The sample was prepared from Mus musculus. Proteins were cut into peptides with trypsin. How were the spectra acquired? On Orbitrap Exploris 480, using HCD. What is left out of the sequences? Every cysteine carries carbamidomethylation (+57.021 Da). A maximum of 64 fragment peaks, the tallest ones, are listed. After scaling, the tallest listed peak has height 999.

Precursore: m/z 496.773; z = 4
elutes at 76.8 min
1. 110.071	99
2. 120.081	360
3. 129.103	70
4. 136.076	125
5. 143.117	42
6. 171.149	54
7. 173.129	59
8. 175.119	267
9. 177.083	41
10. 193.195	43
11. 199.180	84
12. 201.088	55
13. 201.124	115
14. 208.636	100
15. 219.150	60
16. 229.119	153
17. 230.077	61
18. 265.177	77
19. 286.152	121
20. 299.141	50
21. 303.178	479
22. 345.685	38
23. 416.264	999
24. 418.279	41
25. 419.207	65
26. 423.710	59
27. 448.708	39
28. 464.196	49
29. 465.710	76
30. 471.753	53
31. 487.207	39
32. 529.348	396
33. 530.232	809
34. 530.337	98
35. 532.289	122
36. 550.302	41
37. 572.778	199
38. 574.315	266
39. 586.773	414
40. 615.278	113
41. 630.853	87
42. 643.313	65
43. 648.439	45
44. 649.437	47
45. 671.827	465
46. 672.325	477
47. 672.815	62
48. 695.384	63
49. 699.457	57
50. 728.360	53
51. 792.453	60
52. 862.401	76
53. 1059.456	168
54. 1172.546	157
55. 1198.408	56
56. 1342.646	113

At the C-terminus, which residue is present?
That is arginine (R).

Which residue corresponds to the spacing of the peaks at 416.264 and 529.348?
The difference is 113.084, which corresponds to leucine or isoleucine (L/I), residue mass 113.084.

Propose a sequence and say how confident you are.
YYHLTHDELIGLLLQR
P(correct): 0.99

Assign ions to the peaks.
- y3+, 416.264
- b8++, 530.232
- y2+, 303.178
- b11++ 13C, 672.325
- b11++, 671.827
- b9++, 586.773
- y4+, 529.348
- y1+, 175.119
- b8+, 1059.456
- b9+, 1172.546
- imm. Y, 136.076
- y2-NH3+, 286.152
- b11+, 1342.646
- y3++, 208.636
- imm. H, 110.071
- y4++, 265.177
- b7++, 465.710
- b10++, 643.313
- y6+, 699.457
- b12++, 728.360
- a2+, 299.141
- b3+, 464.196

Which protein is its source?
Rab11 family-interacting protein 5 (Rab11fip5, Q8R361), residues 589 to 604.

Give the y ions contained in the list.
y1, y2, y3, y4 and y6.